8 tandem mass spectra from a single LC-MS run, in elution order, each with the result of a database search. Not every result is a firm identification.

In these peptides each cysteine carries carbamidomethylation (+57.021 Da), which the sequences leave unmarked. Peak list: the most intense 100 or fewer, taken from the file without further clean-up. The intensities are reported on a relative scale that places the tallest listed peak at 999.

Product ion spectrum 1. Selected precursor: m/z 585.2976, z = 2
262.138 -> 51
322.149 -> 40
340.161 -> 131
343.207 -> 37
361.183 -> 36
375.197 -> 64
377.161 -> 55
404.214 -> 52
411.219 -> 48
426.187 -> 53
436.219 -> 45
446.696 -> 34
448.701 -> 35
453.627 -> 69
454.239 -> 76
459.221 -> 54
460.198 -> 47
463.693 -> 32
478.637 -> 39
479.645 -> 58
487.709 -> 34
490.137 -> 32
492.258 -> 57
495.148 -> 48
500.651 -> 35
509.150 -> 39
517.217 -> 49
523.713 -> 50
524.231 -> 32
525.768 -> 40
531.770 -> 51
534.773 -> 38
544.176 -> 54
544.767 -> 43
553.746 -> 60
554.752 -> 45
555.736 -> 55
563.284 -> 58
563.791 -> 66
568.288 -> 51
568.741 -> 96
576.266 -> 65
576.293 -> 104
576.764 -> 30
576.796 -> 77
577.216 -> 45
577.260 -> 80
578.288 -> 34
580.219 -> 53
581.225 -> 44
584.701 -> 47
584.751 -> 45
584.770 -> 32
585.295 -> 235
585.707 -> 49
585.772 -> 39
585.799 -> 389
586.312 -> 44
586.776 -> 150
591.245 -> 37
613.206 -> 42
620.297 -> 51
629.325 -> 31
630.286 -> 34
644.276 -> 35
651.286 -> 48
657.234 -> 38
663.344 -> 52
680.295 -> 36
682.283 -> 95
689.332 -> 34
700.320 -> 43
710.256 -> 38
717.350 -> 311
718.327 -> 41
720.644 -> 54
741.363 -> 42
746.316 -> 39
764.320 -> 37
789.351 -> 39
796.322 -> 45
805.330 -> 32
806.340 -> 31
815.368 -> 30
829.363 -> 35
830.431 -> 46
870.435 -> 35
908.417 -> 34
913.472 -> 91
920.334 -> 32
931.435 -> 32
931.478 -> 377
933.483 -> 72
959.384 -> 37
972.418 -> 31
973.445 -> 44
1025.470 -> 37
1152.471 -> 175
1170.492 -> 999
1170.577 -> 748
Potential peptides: unidentified

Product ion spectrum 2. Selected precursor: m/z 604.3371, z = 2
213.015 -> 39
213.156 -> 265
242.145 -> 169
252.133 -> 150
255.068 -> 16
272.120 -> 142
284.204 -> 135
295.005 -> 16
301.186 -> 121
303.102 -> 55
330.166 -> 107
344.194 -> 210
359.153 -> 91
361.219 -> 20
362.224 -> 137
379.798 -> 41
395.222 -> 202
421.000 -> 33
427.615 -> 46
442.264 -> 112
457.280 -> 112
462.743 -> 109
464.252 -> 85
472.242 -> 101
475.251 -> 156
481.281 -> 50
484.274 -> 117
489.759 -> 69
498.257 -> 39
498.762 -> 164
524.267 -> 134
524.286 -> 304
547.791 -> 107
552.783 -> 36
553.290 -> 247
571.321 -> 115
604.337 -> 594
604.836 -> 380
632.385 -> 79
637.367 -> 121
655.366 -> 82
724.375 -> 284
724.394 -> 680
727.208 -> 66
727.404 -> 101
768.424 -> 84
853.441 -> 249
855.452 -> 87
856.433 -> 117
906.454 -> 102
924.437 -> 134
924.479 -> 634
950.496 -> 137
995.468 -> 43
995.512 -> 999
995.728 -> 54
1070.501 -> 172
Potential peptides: not identified

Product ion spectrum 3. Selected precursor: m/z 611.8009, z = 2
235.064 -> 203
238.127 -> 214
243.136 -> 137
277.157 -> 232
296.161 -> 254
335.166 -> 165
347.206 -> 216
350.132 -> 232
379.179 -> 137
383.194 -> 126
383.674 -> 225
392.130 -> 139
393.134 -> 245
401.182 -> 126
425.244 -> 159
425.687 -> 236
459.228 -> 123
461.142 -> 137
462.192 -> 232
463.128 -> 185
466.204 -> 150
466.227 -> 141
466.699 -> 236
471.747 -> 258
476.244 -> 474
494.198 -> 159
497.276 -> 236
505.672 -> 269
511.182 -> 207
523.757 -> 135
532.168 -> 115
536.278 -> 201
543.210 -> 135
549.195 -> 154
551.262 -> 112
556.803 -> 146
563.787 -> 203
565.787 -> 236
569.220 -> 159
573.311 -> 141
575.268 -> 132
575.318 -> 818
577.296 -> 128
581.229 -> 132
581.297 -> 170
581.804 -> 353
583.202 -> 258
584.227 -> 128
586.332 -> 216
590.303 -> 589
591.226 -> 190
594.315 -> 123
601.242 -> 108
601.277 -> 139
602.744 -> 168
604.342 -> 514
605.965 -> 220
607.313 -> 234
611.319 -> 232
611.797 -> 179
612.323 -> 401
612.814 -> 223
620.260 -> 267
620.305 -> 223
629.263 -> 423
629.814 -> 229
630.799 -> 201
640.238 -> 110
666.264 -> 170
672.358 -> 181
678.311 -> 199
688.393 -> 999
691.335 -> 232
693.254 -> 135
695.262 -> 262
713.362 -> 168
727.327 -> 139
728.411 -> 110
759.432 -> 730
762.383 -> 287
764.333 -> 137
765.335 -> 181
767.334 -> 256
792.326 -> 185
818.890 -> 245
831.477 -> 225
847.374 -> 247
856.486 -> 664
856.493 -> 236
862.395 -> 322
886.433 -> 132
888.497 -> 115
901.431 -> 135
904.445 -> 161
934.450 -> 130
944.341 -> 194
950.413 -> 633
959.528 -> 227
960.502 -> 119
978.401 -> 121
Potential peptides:
#1 MMENLPFVGGK (confidence 40%)
#2 something else (confidence 60%)
Marked peaks: 604.342 [y6], 831.477 [y8], 960.502 [y9], 392.130 [b3], 471.747 [y9-H2O(2+)], 601.242 [b5-H2O]

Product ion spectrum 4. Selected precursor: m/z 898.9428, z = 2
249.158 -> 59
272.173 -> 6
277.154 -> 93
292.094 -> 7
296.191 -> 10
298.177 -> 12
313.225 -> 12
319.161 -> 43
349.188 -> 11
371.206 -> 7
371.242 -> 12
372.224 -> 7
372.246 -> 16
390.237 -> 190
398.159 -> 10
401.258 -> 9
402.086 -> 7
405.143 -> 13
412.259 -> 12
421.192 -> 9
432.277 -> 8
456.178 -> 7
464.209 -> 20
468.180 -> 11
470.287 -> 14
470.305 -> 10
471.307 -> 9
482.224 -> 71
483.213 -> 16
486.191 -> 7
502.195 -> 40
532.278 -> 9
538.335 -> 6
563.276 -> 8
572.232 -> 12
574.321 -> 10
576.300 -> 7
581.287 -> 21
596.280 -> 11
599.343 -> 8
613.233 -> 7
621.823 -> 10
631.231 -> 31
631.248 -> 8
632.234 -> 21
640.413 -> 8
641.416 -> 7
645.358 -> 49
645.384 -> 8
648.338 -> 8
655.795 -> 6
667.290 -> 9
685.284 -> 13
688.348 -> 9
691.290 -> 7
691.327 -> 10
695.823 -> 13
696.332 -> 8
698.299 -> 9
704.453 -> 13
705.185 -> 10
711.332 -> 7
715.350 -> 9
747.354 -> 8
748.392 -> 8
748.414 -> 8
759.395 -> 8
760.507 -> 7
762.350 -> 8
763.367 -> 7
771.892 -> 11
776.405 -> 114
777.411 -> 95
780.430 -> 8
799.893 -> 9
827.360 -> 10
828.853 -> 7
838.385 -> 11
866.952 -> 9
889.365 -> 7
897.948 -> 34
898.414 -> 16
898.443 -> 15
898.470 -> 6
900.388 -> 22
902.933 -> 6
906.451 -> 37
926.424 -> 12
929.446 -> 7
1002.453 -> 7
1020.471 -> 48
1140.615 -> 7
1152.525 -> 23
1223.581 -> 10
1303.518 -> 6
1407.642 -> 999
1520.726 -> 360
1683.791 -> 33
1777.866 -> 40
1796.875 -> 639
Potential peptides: not identified

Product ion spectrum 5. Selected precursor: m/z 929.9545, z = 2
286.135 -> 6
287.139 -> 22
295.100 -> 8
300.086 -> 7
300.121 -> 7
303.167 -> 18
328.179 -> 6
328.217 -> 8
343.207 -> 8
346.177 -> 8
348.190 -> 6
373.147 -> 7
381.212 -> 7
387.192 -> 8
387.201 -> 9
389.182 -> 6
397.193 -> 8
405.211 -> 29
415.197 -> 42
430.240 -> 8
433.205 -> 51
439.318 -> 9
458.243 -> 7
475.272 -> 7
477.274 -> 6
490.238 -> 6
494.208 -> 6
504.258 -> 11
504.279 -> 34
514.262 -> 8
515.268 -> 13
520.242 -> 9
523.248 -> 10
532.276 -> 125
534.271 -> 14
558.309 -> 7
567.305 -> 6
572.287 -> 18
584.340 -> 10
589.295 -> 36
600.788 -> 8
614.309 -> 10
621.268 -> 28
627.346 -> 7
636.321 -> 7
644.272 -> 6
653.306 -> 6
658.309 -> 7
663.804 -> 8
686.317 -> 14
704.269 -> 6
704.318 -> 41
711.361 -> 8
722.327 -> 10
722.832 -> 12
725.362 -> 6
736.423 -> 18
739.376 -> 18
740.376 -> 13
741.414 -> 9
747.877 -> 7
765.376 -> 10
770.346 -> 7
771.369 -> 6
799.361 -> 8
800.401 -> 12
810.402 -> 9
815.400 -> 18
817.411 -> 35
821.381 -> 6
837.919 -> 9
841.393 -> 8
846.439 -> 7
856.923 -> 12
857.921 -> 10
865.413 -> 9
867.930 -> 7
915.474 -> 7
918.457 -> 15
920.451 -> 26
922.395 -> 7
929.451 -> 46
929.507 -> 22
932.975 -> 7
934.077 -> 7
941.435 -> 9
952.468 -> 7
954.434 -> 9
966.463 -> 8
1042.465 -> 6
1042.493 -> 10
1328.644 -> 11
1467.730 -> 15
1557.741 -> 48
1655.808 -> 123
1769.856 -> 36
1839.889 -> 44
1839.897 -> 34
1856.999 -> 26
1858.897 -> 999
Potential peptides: no reliable match

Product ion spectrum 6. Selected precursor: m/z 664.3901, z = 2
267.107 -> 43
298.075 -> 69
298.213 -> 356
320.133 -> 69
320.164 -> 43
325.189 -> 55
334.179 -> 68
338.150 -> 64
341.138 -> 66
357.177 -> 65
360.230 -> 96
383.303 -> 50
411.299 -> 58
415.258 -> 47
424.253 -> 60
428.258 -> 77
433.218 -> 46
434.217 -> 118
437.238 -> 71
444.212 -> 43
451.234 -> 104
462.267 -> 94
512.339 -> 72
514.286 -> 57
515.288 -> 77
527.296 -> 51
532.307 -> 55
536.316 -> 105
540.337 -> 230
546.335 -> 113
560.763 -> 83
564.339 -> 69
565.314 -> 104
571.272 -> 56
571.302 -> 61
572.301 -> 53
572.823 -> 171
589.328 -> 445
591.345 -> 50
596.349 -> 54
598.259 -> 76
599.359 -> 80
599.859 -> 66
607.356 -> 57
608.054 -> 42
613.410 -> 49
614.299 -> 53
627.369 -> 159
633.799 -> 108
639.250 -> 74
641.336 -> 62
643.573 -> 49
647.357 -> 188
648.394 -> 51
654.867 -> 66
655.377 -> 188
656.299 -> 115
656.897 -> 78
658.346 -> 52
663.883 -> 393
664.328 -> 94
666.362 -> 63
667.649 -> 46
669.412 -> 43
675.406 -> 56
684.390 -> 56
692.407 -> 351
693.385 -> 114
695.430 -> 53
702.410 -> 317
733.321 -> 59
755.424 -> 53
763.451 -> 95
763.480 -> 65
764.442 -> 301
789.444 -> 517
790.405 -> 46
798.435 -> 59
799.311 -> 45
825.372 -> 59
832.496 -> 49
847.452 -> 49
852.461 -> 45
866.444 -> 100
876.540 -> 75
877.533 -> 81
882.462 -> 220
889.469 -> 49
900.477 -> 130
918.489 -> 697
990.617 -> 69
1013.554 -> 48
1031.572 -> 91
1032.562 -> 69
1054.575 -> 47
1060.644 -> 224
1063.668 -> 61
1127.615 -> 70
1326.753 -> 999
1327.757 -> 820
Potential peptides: unidentified
Seems to contain ions of: LALLESLGATVNK, charge 2, m/z 664.89; its peaks: 298.213 [b3], 411.299 [b4], 532.307 [y5], 540.337 [b5], 589.328 [y6], 627.369 [b6], 702.410 [y7], 789.444 [y8], 918.489 [y9], 1031.572 [y10]

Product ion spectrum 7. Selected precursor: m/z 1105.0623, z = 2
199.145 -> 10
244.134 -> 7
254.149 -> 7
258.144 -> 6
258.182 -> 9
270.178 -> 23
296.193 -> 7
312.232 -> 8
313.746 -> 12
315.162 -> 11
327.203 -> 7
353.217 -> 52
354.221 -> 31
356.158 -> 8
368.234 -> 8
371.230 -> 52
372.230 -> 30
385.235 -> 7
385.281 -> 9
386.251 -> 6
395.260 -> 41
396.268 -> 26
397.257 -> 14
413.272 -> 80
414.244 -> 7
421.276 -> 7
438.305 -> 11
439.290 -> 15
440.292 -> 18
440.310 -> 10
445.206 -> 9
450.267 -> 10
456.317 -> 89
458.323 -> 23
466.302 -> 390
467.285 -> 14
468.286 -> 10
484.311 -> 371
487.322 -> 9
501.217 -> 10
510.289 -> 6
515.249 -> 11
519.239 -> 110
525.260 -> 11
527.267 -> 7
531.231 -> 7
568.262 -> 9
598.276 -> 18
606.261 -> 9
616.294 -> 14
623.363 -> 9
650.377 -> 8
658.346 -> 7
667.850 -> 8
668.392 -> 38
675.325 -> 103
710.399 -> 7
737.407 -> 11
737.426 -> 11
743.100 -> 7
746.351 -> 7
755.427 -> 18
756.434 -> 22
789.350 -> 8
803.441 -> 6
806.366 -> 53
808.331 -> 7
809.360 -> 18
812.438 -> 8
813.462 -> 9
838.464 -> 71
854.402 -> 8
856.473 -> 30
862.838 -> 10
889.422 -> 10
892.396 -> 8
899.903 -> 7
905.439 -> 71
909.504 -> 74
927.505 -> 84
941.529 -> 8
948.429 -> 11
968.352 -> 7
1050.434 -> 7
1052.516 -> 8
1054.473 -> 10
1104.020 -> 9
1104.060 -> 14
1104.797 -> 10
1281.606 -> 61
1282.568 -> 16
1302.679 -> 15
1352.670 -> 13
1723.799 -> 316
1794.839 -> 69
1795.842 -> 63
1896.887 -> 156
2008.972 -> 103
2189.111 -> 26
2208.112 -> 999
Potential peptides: unassigned

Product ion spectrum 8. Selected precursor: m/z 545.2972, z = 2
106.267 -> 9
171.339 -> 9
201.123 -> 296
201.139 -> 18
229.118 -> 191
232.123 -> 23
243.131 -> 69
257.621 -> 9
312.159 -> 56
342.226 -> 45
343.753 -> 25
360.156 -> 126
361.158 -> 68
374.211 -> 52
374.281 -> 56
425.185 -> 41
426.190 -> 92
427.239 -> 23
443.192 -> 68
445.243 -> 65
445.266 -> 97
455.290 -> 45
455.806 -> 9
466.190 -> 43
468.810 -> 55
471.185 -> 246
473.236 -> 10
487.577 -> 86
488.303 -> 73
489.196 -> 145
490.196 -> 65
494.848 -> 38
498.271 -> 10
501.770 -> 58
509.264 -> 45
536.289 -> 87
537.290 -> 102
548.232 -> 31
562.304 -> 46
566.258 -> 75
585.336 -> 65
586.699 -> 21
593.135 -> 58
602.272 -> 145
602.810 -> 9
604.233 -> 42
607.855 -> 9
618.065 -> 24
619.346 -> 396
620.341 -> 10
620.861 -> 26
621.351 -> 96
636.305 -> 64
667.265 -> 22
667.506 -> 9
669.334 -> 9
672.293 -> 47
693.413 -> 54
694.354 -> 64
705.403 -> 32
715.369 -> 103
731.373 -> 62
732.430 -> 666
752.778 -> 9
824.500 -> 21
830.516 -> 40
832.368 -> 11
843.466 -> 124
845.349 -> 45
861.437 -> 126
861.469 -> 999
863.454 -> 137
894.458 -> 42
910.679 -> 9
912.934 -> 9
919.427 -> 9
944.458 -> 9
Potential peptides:
#1 DIELMDLLK (confidence 70%)
#2 something else (confidence 30%)
Marked peaks: 488.303 [y4], 619.346 [y5], 732.430 [y6], 861.469 [y7], 229.118 [b2], 843.466 [y7-H2O], 201.123 [a2], 536.289 [precursor-H2O(2+)], 243.131 [int(IE)], 360.156 [int(LMD)], 489.196 [int(ELMD)], 361.158 [int(LMD) M+1], 490.196 [int(ELMD) M+1]

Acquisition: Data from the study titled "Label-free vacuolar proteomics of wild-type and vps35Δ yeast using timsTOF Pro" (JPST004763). The origin of the sample is Saccharomyces cerevisiae. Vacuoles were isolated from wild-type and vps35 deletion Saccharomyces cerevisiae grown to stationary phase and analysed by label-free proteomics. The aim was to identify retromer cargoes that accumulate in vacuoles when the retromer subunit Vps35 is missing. Sample details: strain: BY4741; material: isolated vacuoles; genotype: vps35 deletion; time: stationary phase. The sample was digested using trypsin. These spectra were measured on timsTOF Pro.